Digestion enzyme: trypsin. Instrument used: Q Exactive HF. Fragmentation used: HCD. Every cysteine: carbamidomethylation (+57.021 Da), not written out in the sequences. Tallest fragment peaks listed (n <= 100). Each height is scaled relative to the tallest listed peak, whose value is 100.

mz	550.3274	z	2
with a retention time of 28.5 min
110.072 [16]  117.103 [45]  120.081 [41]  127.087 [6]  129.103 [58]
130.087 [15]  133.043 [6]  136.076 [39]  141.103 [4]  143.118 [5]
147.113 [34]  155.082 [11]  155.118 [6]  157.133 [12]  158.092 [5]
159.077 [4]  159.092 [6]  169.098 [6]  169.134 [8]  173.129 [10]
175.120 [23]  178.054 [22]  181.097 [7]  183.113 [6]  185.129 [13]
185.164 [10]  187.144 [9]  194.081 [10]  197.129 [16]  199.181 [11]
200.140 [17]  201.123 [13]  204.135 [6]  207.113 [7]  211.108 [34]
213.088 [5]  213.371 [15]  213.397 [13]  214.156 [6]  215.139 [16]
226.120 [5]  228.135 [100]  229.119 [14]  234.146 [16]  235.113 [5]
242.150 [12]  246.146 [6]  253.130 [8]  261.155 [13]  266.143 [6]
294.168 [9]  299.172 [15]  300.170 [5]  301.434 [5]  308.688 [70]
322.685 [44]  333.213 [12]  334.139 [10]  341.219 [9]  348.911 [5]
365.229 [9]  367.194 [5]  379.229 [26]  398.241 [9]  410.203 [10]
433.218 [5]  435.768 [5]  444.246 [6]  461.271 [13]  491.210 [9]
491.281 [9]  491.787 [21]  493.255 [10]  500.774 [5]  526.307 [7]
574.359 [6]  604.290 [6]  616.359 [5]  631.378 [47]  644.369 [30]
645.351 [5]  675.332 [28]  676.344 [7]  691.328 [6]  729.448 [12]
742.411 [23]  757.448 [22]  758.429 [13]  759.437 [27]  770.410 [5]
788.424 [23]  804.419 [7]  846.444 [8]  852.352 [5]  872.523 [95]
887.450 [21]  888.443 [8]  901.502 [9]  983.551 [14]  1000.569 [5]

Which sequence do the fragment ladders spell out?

With a charge of 2+, the precursor at m/z 550.3274 amounts to 1098.640 Da as a neutral molecule.

y ions read from the C-terminal end; the starting point is water plus a proton (19.018):
y1 147.113: +128.095 = K
y2 234.146: +87.033 = S
y3 333.213: +99.067 = V
y4 461.271: +128.058 = Q
y5 574.359: +113.088 = L/I
y6 631.378: +57.019 = G
y7 759.437: +128.059 = Q
y8 872.523: +113.086 = L/I
y9 1000.569: +128.046 = Q
Last y ion to MH+: 99.08 = V

b ladder as read from the N-terminus, with a proton (1.007) as the base:
b2 228.135: +227.128 = a gap that could be A + R, or L/I + N, or Q + V
b3 341.219: +113.084 = L/I
b5 526.307: +185.088 = a gap that could be A + N, or G + Q

The spectrum is assigned to VQLQGIQVSK, calculated mass 1098.640 Da. The mass differences alone cannot distinguish L from I.

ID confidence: 0.99
Fragment assignments:
  147.113 y1
  234.146 y2
  333.213 y3
  461.271 y4
  574.359 y5
  631.378 y6
  759.437 y7
  872.523 y8
  1000.569 y9
  228.135 b2
  341.219 b3
  526.307 b5
  129.103 y1-H2O
  130.087 y1-NH3
  444.246 y4-NH3
  742.411 y7-NH3
  983.551 y9-NH3
  491.787 y9-H2O++
  211.108 b2-NH3
  200.140 a2
  299.172 int LQG
  398.241 int GIQV